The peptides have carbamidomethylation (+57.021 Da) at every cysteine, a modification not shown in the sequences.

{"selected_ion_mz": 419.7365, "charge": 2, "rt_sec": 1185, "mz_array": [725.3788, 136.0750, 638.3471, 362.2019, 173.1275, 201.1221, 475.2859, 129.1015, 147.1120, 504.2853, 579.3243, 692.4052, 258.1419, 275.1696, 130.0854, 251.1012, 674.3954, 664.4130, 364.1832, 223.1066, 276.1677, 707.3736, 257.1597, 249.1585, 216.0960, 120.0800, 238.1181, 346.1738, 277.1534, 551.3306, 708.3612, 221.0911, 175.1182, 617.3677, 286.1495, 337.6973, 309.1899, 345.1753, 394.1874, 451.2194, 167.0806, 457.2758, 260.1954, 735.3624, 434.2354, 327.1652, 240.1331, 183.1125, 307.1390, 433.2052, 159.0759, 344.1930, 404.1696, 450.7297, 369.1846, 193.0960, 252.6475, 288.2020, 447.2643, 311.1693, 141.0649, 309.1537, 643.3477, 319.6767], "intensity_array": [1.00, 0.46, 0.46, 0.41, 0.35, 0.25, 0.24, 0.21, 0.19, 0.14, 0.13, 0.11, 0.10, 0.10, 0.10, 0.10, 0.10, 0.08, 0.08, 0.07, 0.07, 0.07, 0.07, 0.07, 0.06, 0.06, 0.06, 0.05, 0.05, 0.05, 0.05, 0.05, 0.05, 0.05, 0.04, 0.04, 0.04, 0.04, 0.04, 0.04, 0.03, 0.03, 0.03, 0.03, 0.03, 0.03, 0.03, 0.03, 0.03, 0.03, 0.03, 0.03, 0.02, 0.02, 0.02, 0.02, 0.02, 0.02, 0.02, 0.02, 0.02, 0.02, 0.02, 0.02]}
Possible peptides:
1. ISYLSQK | firm, 99%
PTMs: none; Theoretical neutral mass: 837.4596 Da; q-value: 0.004; Source protein: COP9 signalosome complex subunit 2 (csn-2, O01422); Protein positions: 371-377; Protein's organism: Caenorhabditis elegans; Order taken from the database: none
Peak identities: 725.3788 = y6, 136.0750 = imm. Y, 638.3471 = y5, 362.2019 = y3, 173.1275 = a2, 201.1221 = b2, 475.2859 = y4, 129.1015 = y1-H2O, 147.1120 = y1, 258.1419 = y2-NH3, 275.1696 = y2, 130.0854 = y1-NH3, 251.1012 = internal SY, 364.1832 = b3, 223.1066 = internal SY-CO, 707.3736 = y6-H2O, 257.1597 = y2-H2O, 249.1585 = internal YL-CO, 216.0960 = internal SQ, 346.1738 = b3-H2O, 277.1534 = internal YL, 345.1753 = y3-NH3, 451.2194 = internal SYLS, 457.2758 = y4-H2O, 183.1125 = b2-H2O, 344.1930 = y3-H2O, 319.6767 = y5^2+

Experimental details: Origin (species): Caenorhabditis elegans. Sample conditions: material: embryos; treatment: heat stress (26 °C); extract: GFP-Trap immunoprecipitation. Digestion enzyme: trypsin. Spectra were recorded on Orbitrap Exploris 480 using HCD fragmentation.